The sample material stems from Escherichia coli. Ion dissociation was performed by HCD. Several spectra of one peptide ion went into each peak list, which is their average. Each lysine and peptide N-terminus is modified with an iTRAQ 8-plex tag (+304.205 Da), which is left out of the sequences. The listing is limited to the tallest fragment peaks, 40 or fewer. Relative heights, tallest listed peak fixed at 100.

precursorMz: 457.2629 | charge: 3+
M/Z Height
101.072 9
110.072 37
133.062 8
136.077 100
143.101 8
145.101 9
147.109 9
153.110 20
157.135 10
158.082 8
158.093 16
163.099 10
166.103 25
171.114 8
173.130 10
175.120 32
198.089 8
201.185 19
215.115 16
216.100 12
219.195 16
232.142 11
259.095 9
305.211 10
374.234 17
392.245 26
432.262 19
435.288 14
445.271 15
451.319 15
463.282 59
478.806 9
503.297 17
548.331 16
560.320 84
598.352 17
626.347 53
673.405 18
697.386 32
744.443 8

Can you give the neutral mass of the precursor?
1368.767 Da = 3 × (m/z − 1.00728).

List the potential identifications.
1. SAYALGASLGR, probability 0.99

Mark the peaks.
* 136.077 = immonium Y
* 158.093 = y1-NH3
* 171.114 = internal LG
* 175.120 = y1
* 198.089 = internal GAS-H2O
* 215.115 = y2-NH3
* 216.100 = internal GAS
* 232.142 = y2
* 305.211 = tag ion
* 392.245 = b1
* 432.262 = y4
* 435.288 = a2
* 445.271 = b2-H2O
* 463.282 = b2
* 503.297 = y5
* 560.320 = y6
* 598.352 = a3
* 626.347 = b3
* 673.405 = y7
* 697.386 = b4
* 744.443 = y8

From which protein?
FKBP-type peptidyl-prolyl cis-trans isomerase FkpA (fkpA, P45523), residues 48 to 58.

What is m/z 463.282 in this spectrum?
m/z 463.282 is b2: the first 2 residues (SA), charge 1+.

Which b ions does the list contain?
b1, b2, b3 and b4.

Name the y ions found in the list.
y1, y2, y4, y5, y6, y7 and y8.